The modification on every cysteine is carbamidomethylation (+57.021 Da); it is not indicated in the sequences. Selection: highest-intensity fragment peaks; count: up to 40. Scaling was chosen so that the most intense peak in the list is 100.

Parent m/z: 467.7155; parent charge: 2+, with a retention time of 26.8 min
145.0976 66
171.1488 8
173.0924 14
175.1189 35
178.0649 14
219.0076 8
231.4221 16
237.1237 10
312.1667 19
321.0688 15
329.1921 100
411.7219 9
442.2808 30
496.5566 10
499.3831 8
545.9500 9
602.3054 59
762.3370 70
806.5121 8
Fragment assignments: {"y3": 329.1921, "y6": 762.3370, "a2": 145.0976, "y5": 602.3054, "y1": 175.1189, "y4": 442.2808, "y3-NH3": 312.1667, "internal-CC": 321.0688, "b2": 173.0924}
Putative IDs:
#1 TACCIPGR - confident, 99%
Molecular formula: C36H63N13O12S2; Matched intensity: 80%; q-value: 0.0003; Protein match: E3 ubiquitin-protein ligase TRIM58 (TRIM58, Q8NG06); Position in protein: 275-282; Neutral mass: 933.416 Da; Residues whose order the peaks leave open: T1-A2, P6-G7

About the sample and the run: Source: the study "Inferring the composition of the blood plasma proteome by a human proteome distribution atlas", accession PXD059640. The sample analysed here came from Homo sapiens. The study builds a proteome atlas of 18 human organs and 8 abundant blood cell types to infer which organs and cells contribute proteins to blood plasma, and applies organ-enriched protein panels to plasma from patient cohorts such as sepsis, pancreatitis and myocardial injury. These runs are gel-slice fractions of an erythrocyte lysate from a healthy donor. Enzyme used for proteolysis: trypsin. Fragmentation: HCD; instrument: Q Exactive.